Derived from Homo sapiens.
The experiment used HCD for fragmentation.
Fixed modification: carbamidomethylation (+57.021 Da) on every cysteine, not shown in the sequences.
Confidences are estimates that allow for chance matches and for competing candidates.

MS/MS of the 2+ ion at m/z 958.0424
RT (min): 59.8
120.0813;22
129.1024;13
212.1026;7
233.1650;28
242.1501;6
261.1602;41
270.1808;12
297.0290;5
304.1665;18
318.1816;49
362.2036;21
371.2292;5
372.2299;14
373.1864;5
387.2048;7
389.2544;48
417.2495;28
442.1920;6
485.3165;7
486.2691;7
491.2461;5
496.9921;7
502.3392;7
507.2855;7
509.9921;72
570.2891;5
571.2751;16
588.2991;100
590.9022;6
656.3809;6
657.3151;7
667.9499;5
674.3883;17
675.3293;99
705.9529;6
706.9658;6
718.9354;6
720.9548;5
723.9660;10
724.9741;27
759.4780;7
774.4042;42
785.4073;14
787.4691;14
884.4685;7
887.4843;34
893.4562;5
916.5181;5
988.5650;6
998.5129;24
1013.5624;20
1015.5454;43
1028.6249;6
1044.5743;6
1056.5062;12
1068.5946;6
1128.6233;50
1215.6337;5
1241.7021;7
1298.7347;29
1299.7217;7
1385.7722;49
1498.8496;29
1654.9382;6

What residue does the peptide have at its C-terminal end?
K (lysine).

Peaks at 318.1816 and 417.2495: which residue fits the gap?
Measured gap 99.0679 versus residue mass 99.0684: a match to valine (V).

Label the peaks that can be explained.
120.08 [immonium F], 129.10 [y1-H2O], 233.17 [a2], 242.15 [int. IQ], 261.16 [b2], 270.18 [int. GVL], 304.17 [int. FGV], 318.18 [b3], 362.20 [y3], 371.23 [int. LSGL], 389.25 [a4], 417.25 [b4], 442.19 [int. PENT], 491.25 [y4], 570.29 [y5-H2O], 571.28 [y5-NH3], 588.30 [y5], 656.38 [b7-H2O], 657.32 [y6-H2O], 674.39 [b7], 675.33 [y6], 759.48 [a8], 774.40 [y7], 787.47 [b8], 887.48 [y8], 998.51 [y9-NH3], 1015.55 [y9], 1028.62 [b10], 1128.62 [y10], 1241.70 [y11], 1298.73 [y12], 1385.77 [y13], 1498.85 [y14], 1654.94 [y16]

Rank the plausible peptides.
LFGVLSGLIQIVSPENTK
Reliability: 0.90

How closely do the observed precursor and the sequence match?
The theoretical value, m/z 958.0486, yields a relative error of -6.5 ppm.

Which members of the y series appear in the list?
y3, y4, y5, y6, y7, y8, y9, y10, y11, y12, y13, y14 and y16.